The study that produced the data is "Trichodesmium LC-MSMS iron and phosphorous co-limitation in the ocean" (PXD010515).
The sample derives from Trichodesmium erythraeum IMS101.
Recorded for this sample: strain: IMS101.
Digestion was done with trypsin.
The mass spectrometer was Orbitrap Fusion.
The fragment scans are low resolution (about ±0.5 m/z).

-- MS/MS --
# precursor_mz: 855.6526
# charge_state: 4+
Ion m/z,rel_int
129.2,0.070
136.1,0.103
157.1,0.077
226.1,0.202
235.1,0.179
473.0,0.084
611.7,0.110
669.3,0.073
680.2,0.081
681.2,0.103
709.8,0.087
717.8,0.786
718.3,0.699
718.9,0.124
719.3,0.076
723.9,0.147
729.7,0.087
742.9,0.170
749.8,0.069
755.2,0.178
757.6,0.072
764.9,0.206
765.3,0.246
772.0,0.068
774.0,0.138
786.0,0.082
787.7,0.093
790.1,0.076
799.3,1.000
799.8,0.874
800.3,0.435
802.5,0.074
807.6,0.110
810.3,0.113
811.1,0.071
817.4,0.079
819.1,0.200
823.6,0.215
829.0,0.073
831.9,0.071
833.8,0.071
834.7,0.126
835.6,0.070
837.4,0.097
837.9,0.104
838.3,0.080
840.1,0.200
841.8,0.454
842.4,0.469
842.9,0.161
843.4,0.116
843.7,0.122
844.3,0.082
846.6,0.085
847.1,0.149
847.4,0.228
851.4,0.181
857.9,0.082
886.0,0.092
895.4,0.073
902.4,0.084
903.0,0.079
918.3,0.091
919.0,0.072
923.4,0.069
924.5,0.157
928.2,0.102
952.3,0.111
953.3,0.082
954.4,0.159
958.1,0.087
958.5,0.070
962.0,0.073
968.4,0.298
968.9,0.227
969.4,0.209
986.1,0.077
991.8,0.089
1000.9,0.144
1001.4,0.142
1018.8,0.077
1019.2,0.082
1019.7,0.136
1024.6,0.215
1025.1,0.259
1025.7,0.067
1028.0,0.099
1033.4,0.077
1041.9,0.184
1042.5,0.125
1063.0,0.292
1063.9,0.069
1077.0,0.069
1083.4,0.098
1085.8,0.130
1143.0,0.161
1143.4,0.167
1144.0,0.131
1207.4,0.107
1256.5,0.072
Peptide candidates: {"RPPGWENTQRPDYIPQFSDKDKNTEANSE": 0.99}
Mods: none
Chemical formula: C147H219N43O52
Calculated mass: 3418.5814 Da
Precursor error: -0.0 ppm
Matched intensity: 24%
Bond coverage: 8 of 28
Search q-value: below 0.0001
From protein: Uncharacterized protein (Tery_4300, Q10WS9)
Neutral mass: 3418.581 Da
Stretches of unproven order: R1-N7, T8-D12, I14-Q16, S18-D19, D21-N27, S28-E29
Peak annotations:
- a1, 129.2
- imm. Y, 136.1
- a2, 226.1
- y2, 235.1
- y12^2+, 669.3
- b12^2+, 717.8
- y13^2+, 742.9
- b13^2+, 799.3
- b7, 837.4
- parent-H2O^4+, 851.4
- b15-H2O^2+, 895.4
- y16-H2O^2+, 903.0
- b16^2+, 968.4
- b17^2+ or y18-H2O^2+, 1041.9
- b19^2+, 1143.4
- b20^2+, 1207.4